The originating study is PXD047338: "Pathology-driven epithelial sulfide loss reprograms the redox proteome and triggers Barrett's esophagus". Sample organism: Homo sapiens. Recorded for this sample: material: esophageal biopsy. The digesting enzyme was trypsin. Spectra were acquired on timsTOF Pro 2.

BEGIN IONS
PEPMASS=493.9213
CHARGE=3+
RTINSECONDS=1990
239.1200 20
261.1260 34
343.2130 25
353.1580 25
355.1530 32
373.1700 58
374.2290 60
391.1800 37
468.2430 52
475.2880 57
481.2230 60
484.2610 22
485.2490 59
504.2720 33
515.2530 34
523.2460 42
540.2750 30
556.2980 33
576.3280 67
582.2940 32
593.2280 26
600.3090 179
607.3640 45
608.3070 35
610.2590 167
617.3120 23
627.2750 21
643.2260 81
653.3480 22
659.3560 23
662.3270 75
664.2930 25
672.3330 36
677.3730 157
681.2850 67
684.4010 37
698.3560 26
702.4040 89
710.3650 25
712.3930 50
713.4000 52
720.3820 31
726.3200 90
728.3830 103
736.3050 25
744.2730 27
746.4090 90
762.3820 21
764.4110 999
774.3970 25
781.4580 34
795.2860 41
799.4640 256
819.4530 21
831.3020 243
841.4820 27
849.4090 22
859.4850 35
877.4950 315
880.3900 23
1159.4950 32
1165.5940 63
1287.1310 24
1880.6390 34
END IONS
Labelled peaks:
- y6, 702.4040
- y7 +P, 799.4640
- b3 +THN, 353.1580
- b4 +Q, 481.2230
- b5 +E, 610.2590
- b6 +A, 681.2850
- y6-18, 684.4010
- y7-18, 781.4580
- b5-17, 593.2280
Proposed peptides:
1. THNQEAPSLQNIK [90%]
Modified residues: none
Formula: C62H102N20O22
Backbone bonds with an ion: 5 of 12
Protein match: Calcium-activated chloride channel regulator 4 (CLCA4, Q14CN2)
Protein positions: 254-266
Neutral mass: 1478.742 Da
Order not fixed by the main ion series: T1-N3, S8-K13